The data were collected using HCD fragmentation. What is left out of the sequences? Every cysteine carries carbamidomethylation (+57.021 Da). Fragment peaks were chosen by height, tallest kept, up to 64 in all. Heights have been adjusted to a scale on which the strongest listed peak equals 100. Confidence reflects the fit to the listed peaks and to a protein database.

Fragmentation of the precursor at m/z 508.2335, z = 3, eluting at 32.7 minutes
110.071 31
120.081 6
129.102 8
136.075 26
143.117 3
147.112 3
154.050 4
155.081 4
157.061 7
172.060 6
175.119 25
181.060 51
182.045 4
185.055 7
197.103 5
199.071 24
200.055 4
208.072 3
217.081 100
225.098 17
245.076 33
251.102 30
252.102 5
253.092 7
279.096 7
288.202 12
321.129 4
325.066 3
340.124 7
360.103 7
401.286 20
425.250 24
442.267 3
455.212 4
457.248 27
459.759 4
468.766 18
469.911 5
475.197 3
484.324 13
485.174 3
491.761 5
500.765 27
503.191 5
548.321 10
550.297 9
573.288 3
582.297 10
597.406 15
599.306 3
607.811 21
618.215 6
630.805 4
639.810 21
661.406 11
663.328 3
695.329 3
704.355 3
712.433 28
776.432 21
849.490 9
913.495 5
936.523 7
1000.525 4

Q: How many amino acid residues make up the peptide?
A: Length: 12 residues.

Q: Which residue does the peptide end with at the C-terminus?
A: Arginine, written R.

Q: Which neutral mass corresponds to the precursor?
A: First m/z − 1.00728, then × 3: 1521.679 Da.

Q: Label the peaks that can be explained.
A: 175.119 = y1, 288.202 = y2, 401.286 = y3, 548.321 = y4, 661.406 = y5, 776.432 = y6, 913.495 = y7, 457.248 = y7++, 1000.525 = y8, 500.765 = y8++, 582.297 = y9++, 639.810 = y10++, 245.076 = b2, 360.103 = b3, 484.324 = y4-CH4SO, 597.406 = y5-CH4SO, 712.433 = y6-CH4SO, 849.490 = y7-CH4SO, 425.250 = y7-CH4SO++, 936.523 = y8-CH4SO, 468.766 = y8-CH4SO++, 491.761 = y8-H2O++, 550.297 = y9-CH4SO++, 573.288 = y9-H2O++, 607.811 = y10-CH4SO++, 630.805 = y10-H2O++, 695.329 = y11-H2O++, 217.081 = a2, 197.103 = internal SH-CO, 225.098 = internal SH, 251.102 = internal YS, 253.092 = internal HD, 279.096 = internal DY, 340.124 = internal SHD, 503.191 = internal DYSH, 110.071 = H immonium, 136.075 = Y immonium

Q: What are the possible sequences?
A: {"DEDYSHDLM[Oxidation]LLR": "firm, 99%"}

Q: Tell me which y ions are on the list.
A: y1, y2, y3, y4, y5, y6, y7, y8, y9 and y10.

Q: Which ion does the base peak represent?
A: The ion a2 gives the peak at m/z 217.081; it corresponds to the first 2 residues (DE), charge 1+, minus CO.